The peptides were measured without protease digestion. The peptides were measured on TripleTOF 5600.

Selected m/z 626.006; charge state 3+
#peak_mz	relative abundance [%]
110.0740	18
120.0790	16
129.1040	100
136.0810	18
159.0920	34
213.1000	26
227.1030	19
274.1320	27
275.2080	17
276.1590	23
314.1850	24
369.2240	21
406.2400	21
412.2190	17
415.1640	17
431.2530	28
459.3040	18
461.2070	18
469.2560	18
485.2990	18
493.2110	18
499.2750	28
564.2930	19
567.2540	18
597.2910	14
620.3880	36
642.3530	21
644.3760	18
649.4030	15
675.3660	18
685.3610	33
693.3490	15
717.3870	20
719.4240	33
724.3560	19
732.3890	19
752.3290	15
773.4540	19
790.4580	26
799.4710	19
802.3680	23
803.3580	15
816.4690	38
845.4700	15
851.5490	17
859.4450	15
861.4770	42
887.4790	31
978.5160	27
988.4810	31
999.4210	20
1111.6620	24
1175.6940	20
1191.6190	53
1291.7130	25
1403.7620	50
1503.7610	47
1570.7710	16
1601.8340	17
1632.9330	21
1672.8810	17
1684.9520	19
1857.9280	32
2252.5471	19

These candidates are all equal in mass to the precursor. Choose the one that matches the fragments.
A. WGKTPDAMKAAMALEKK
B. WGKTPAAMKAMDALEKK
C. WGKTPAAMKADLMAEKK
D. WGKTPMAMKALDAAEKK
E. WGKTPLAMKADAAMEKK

A = WGKTPDAMKAAMALEKK.

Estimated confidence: 90%
Identified fragments: y1-18 at 129.1040; imm W at 159.0920; y2 at 275.2080; y8^2 at 431.2530; b9-18^2 at 499.2750; b6 at 685.3610; y13-18^2 at 693.3490; y6 at 719.4240; y7-17 at 773.4540; y7 at 790.4580; y16^2 at 845.4700; y8 at 861.4770; y11 at 1191.6190; y13 at 1403.7620; b15 at 1601.8340; y15 at 1632.9330; y16-17 at 1672.8810